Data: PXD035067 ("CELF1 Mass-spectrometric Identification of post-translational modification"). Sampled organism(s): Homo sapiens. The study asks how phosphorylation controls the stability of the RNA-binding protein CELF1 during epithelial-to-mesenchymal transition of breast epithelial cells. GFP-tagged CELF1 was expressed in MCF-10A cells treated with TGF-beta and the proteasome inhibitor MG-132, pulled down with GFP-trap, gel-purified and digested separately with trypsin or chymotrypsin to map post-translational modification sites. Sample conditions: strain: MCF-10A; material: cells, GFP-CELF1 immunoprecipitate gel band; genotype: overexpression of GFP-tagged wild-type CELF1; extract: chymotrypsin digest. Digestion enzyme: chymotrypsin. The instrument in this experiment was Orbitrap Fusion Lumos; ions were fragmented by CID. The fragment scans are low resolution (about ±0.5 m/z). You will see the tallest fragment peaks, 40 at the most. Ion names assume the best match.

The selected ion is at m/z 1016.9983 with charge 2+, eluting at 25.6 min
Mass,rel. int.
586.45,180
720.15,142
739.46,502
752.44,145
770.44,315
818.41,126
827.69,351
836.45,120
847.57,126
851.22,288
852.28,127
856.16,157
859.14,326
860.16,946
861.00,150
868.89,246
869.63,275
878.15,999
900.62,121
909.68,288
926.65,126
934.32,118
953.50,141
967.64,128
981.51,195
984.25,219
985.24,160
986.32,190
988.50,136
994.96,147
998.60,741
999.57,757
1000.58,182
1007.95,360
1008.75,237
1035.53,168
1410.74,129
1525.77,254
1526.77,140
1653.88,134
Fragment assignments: {"y8": 1035.53, "y14^2+": 859.14, "y15^2+": 909.68, "b7": 770.44, "b9": 998.60, "b12": 1410.74, "b13": 1525.77, "b14": 1653.88, "b14^2+": 827.69, "b15^2+": 878.15, "b16^2+": 926.65, "y15-H2O^2+": 900.62, "b7-H2O": 752.44, "b9-NH3": 981.51, "parent-H2O^2+": 1007.95, "b13 iso1": 1526.77}
Peptide call: SKTPELNLDQFHDKTPY 0.99
PTMs: none
Elemental formula: C91H137N23O30
Calculated mass: 2031.9902 Da
Cleavages seen: 9 of 16
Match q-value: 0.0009
Residues whose order the peaks leave open: S1-K2, P4-N7, L8-D9, Q10-H12